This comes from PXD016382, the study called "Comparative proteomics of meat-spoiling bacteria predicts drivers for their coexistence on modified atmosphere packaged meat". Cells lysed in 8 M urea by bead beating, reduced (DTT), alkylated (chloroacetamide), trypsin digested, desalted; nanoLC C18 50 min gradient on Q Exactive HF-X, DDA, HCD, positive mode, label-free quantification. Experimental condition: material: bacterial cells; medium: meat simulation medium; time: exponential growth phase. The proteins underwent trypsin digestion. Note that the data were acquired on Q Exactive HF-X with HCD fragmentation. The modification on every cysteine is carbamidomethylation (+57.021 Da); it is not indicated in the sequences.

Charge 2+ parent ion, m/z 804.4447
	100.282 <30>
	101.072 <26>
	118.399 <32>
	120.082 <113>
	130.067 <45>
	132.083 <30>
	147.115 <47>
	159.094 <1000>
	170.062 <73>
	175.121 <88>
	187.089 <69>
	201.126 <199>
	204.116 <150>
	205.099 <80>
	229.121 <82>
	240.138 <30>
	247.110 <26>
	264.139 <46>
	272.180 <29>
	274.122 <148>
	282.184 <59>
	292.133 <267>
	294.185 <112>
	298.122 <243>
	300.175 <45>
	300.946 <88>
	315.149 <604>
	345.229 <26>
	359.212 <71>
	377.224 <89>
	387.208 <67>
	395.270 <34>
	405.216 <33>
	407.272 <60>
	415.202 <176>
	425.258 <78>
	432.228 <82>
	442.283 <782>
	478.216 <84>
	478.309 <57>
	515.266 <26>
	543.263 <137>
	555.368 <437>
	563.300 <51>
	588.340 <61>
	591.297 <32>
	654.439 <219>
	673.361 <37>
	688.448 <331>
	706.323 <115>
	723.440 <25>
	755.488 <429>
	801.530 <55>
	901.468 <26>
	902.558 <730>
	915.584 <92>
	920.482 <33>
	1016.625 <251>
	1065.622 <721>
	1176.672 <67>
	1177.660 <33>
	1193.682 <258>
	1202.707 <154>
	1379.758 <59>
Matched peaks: y1+ = 175.121, y3+ = 345.229, y4+ = 442.283, y5+ = 555.368, y6+ = 654.439, y7+ = 755.488, y8+ = 902.558, y9+ = 1065.622, y10+ = 1193.682, y11+ = 1379.758, b2+ = 229.121, b3+ = 415.202, b4+ = 543.263, b5+ = 706.323, y4-NH3+ = 425.258, y10-H2O++ = 588.340, a2+ = 201.126, a3+ = 387.208, a4+ = 515.266, internal QY-CO = 264.139, internal IW-CO = 272.180, internal QY = 292.133, internal IW = 300.175, internal WQ = 315.149, internal WQY = 478.216, internal IWQY = 591.297, imm(Q) = 101.072, imm(F) = 120.082, imm(W) = 159.094
Peptide call: DIWQYFTVLPGIR, probability 99%
Elemental formula: C78H114N18O19; Precursor error: +15.0 ppm; Bonds covered: 10 of 12; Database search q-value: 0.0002; Measured neutral mass: 1606.875 Da; Order taken from the database: D1-I2, G11-I12